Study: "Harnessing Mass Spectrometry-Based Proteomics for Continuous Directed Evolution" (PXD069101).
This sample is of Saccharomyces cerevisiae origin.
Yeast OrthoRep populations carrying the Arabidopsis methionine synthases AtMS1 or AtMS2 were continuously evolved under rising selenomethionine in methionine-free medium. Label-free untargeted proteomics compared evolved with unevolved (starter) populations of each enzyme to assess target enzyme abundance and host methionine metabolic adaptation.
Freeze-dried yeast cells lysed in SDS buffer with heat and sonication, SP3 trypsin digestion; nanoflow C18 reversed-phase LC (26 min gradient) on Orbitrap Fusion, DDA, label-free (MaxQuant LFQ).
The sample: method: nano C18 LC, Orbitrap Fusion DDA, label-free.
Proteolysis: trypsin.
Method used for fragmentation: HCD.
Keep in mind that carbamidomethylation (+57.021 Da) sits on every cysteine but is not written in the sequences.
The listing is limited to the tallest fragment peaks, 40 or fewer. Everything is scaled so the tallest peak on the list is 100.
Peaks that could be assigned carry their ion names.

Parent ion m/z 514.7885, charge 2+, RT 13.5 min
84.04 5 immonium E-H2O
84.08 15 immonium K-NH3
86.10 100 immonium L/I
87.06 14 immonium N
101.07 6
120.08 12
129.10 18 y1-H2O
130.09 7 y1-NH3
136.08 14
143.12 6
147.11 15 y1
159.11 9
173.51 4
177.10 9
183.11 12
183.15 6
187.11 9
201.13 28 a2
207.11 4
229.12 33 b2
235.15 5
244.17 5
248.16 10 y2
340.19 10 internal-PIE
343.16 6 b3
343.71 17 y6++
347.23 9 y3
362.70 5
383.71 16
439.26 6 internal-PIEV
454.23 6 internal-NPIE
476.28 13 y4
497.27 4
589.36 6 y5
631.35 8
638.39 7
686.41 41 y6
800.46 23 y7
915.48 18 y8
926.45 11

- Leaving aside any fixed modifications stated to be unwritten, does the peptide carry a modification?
  No.

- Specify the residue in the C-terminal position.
  Lysine, symbol K.

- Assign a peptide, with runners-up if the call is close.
  LDNPIEVTK - 0.99

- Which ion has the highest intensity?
  m/z 86.10, ion immonium L/I, the immonium ion of leucine or isoleucine.

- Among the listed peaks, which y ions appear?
  y1, y2, y3, y4, y5, y6, y7 and y8.

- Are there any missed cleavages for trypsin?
  None.